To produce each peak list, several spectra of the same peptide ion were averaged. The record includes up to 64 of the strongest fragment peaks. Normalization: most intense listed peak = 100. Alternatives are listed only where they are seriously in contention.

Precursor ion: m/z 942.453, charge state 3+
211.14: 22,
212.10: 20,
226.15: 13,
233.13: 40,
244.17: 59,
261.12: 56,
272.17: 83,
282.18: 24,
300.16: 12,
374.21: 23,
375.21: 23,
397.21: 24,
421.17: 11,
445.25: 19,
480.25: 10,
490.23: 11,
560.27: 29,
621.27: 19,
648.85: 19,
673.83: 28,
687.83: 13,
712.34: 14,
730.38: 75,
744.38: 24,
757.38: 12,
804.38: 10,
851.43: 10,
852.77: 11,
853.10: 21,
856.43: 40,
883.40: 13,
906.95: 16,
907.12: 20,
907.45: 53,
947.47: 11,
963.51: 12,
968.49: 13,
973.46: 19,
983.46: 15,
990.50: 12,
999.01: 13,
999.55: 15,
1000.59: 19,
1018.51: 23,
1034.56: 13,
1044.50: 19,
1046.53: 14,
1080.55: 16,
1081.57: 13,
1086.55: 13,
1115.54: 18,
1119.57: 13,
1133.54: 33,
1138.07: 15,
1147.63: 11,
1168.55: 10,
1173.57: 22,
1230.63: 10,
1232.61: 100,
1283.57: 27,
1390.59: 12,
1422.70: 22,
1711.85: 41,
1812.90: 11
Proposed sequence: YPLADYALT[+42.0106]PDM[+15.9949]AIVDANLVMDMPK
Estimated confidence: 99%
PTMs: acetylation on T9 and oxidation on M12 | Monoisotopic mass: 2824.3373 Da | Explained intensity: 44% | Bonds covered: 13 of 24 | From protein: Bifunctional aldehyde-alcohol dehydrogenase AdhE (adhE, P0A9Q7) | Residues: 620-644 | Protein's organism: Escherichia coli
Peak identities:
211.14: 22 = none,
212.10: 20 = none,
226.15: 13 = y2-H2O,
233.13: 40 = a2,
244.17: 59 = y2,
261.12: 56 = b2,
272.17: 83 = none,
282.18: 24 = int. PLA,
300.16: 12 = int. LAD,
374.21: 23 = b3,
375.21: 23 = y3,
397.21: 24 = int. PLAD,
421.17: 11 = int. ADYA,
445.25: 19 = b4,
480.25: 10 = none,
490.23: 11 = y4,
560.27: 29 = b5,
621.27: 19 = y5,
648.85: 19 = none,
673.83: 28 = none,
687.83: 13 = none,
712.34: 14 = none,
730.38: 75 = none,
744.38: 24 = none,
757.38: 12 = none,
804.38: 10 = none,
851.43: 10 = none,
852.77: 11 = none,
853.10: 21 = none,
856.43: 40 = none,
883.40: 13 = none,
906.95: 16 = none,
907.12: 20 = none,
907.45: 53 = b8,
947.47: 11 = y8,
963.51: 12 = none,
968.49: 13 = none,
973.46: 19 = none,
983.46: 15 = none,
990.50: 12 = none,
999.01: 13 = none,
999.55: 15 = none,
1000.59: 19 = none,
1018.51: 23 = y9,
1034.56: 13 = none,
1044.50: 19 = none,
1046.53: 14 = none,
1080.55: 16 = none,
1081.57: 13 = none,
1086.55: 13 = none,
1115.54: 18 = y10-H2O,
1119.57: 13 = none,
1133.54: 33 = y10,
1138.07: 15 = none,
1147.63: 11 = none,
1168.55: 10 = none,
1173.57: 22 = none,
1230.63: 10 = none,
1232.61: 100 = y11,
1283.57: 27 = none,
1390.59: 12 = none,
1422.70: 22 = none,
1711.85: 41 = y16-CH4SO,
1812.90: 11 = none

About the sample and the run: The sample was obtained from Escherichia coli. Frag. method: HCD.